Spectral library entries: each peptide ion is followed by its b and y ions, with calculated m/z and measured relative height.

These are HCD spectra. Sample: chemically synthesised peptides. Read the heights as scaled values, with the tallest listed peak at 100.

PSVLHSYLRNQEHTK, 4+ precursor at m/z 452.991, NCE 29
763.397 (25) y12^2,
712.868 (17) b12^2,
706.855 (24) y11^2,
638.326 (71) y10^2,
594.810 (48) y9^2,
571.301 (100) y14^3,
554.950 (30) b14^3,
521.267 (16) b13^3,
513.278 (12) y8^2,
509.267 (37) y12^3,
471.573 (22) y11^3,
449.245 (35) b8^2,
397.245 (9) b4,
311.171 (12) b6^2,
284.160 (20) b3,
267.655 (33) b5^2,
248.160 (19) y2,
185.092 (17) b2,
147.113 (38) y1

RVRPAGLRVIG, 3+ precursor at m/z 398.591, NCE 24
782.488 (39) y8,
685.436 (15) y7,
614.398 (45) y6,
519.333 (29) y10^2,
444.293 (14) y4,
412.278 (23) b3,
391.748 (54) y8^2,
375.740 (10) b7^2,
206.643 (72) b3^2,
189.123 (100) y2

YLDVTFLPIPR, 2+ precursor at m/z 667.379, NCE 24
1170.688 (5) y10,
1062.587 (3) b9,
1057.604 (88) y9,
949.503 (2) b8,
942.577 (25) y8,
852.450 (10) b7,
843.509 (100) y7,
742.461 (56) y6,
739.366 (11) b6,
595.393 (39) y5,
592.298 (14) b5,
585.848 (1) y10^2,
529.306 (1) y9^2,
491.250 (17) b4,
482.309 (77) y4,
471.792 (1) y8^2,
422.258 (1) y7^2,
392.182 (62) b3,
385.256 (2) y3,
277.155 (39) b2,
272.172 (19) y2,
175.119 (1) y1

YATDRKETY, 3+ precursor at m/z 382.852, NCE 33
912.442 (15) y7,
811.394 (36) y6,
696.367 (16) y5,
540.266 (6) y4,
492.243 (87) y8^2,
483.238 (33) b8^2,
456.725 (59) y7^2,
406.201 (9) y6^2,
348.687 (20) y5^2,
283.129 (52) y2,
235.108 (8) b2,
182.081 (100) y1

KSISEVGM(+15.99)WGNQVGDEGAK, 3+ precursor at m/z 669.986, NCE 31
1160.533 (8) y11,
974.454 (24) y10,
917.432 (30) y9,
848.418 (21) b8,
803.389 (21) y8,
701.383 (13) b7,
675.331 (62) y7,
667.314 (14) b12^2,
644.361 (24) b6,
580.770 (13) y11^2,
576.262 (100) y6,
545.293 (14) b5,
519.241 (14) y5,
416.250 (12) b4,
404.214 (35) y4,
275.171 (15) y3,
218.150 (7) y2,
216.134 (23) b2,
147.113 (17) y1

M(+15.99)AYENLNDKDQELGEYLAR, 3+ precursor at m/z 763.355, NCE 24
1210.505 (4) b10,
1193.580 (7) y10,
1078.553 (7) y9,
1071.011 (20) y18^2,
1035.492 (98) y17^2,
967.383 (4) b8,
953.961 (80) y16^2,
950.494 (24) y8,
889.439 (60) y15^2,
852.356 (4) b7,
832.418 (21) y14^2,
821.452 (47) y7,
819.359 (3) b14^2,
790.849 (13) b13^2,
775.876 (39) y13^2,
738.313 (10) b6,
734.306 (31) b12^2,
718.854 (11) y12^2,
708.367 (100) y6,
669.785 (9) b11^2,
661.341 (11) y11^2,
651.346 (16) y5,
625.229 (6) b5,
605.756 (9) b10^2,
522.303 (22) y4,
511.186 (16) b4,
411.229 (8) y7^2,
382.143 (44) b3,
359.240 (7) y3,
246.156 (10) y2,
219.080 (61) b2,
175.119 (8) y1

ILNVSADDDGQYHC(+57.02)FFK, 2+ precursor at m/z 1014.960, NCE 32
1688.701 (9) y14,
1589.633 (47) y13,
1502.600 (27) y12,
1431.563 (19) y11,
1316.536 (15) y10,
1201.510 (12) y9,
1086.483 (30) y8,
901.403 (19) y6,
844.854 (12) y14^2,
795.320 (11) y13^2,
751.804 (7) y12^2,
738.339 (35) y5,
716.285 (12) y11^2,
601.280 (35) y4,
341.218 (100) b3,
294.181 (18) y2,
227.175 (48) b2,
147.113 (7) y1

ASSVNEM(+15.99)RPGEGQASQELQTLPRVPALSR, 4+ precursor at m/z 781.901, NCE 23
1117.598 (5) y21^2,
1018.519 (3) y28^3,
989.509 (19) y27^3,
984.161 (2) b28^3,
976.040 (9) y18^2,
960.498 (8) y26^3,
947.529 (3) y17^2,
927.475 (100) y25^3,
891.399 (5) b8,
889.461 (28) y24^3,
887.887 (2) b17^2,
883.500 (26) y16^2,
847.981 (32) y15^2,
846.447 (26) y23^3,
804.465 (12) y14^2,
797.435 (14) y22^3,
759.336 (3) b15^2,
745.401 (21) y21^3,
740.436 (11) y13^2,
735.298 (1) b7,
715.820 (8) b14^2,
680.302 (8) b13^2,
675.914 (10) y12^2,
651.029 (2) y18^3,
619.372 (5) y11^2,
616.272 (2) b12^2,
589.336 (1) y16^3,
588.262 (4) b6,
587.761 (4) b11^2,
565.656 (1) y15^3,
555.343 (2) y10^2,
523.240 (1) b10^2,
504.819 (2) y9^2,
459.220 (2) b5,
448.277 (3) y8^2,
446.203 (2) b8^2,
345.177 (6) b4,
246.108 (5) b3,
175.119 (1) y1,
159.076 (8) b2

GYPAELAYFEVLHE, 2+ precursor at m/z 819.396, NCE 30
1417.700 (20) y12,
1320.647 (31) y11,
1249.610 (35) y10,
1120.567 (48) y9,
1007.483 (97) y8,
936.446 (76) y7,
865.409 (3) b8,
773.383 (53) y6,
709.354 (97) y12^2,
702.346 (9) b7,
631.309 (12) b6,
626.314 (26) y5,
518.225 (13) b5,
497.272 (27) y4,
398.203 (38) y3,
389.182 (9) b4,
318.145 (17) b3,
285.119 (100) y2,
221.092 (11) b2,
148.060 (8) y1

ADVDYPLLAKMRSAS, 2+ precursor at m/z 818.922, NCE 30
1351.704 (8) y12,
1236.677 (10) y11,
1073.614 (100) y10,
976.561 (12) y9,
887.451 (2) b8,
863.477 (18) y8,
774.367 (3) b7,
766.401 (3) b14^2,
750.393 (34) y7,
725.890 (15) y13^2,
687.366 (2) b12^2,
679.356 (18) y6,
676.356 (8) y12^2,
661.283 (3) b6,
618.842 (32) y11^2,
564.230 (13) b5,
551.261 (12) y5,
537.310 (43) y10^2,
488.784 (2) y9^2,
432.242 (3) y8^2,
420.220 (5) y4,
401.167 (51) b4,
286.140 (12) b3,
187.071 (15) b2

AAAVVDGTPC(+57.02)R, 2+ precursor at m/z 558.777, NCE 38
974.472 (11) y9,
903.435 (18) y8,
804.367 (94) y7,
705.298 (76) y6,
590.271 (100) y5,
533.250 (5) y4,
432.202 (22) y3,
335.150 (1) y2,
313.187 (23) b4,
214.119 (98) b3,
175.119 (11) y1,
143.081 (58) b2

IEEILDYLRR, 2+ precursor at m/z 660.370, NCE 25
1145.620 (25) b9,
1077.605 (2) y8,
948.562 (2) y7,
835.478 (7) y6,
722.394 (10) y5,
713.372 (40) b6,
607.367 (100) y4,
603.828 (13) y9^2,
598.345 (10) b5,
539.306 (69) y8^2,
485.261 (23) b4,
474.785 (29) y7^2,
444.304 (2) y3,
418.243 (4) y6^2,
372.177 (36) b3,
361.701 (3) y5^2,
331.220 (2) y2,
243.134 (28) b2,
175.119 (45) y1

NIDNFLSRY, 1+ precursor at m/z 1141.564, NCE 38
960.490 (14) b8,
914.437 (5) y7,
799.410 (100) y6,
717.357 (5) b6,
685.367 (12) y5,
604.273 (46) b5,
538.298 (9) y4,
457.204 (36) b4,
425.214 (11) y3,
343.161 (43) b3,
338.182 (12) y2,
228.134 (70) b2,
182.081 (4) y1

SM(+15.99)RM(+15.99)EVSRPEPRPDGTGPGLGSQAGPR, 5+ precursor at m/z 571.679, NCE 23
842.448 (2) y9,
819.053 (5) b23^3,
785.426 (1) y8,
776.367 (11) b22^3,
773.060 (1) y23^3,
747.356 (33) b21^3,
730.045 (1) y22^3,
728.349 (43) b20^3,
697.023 (2) y21^3,
690.655 (100) b19^3,
672.342 (24) y7,
639.297 (20) b17^3,
620.289 (1) b16^3,
618.279 (5) b10^2,
615.321 (12) y6,
567.600 (1) b14^3,
553.758 (1) b9^2,
540.613 (1) y17^3,
528.289 (19) y5,
505.231 (1) b8^2,
498.765 (1) y11^2,
470.254 (1) y10^2,
400.230 (44) y4,
393.217 (3) y8^2,
383.665 (1) b6^2,
336.675 (9) y7^2,
334.131 (1) b5^2,
329.193 (32) y3,
308.164 (9) y6^2,
272.172 (4) y2,
269.609 (1) b4^2,
264.648 (6) y5^2,
200.619 (1) y4^2,
175.119 (1) y1,
165.100 (1) y3^2,
136.589 (1) y2^2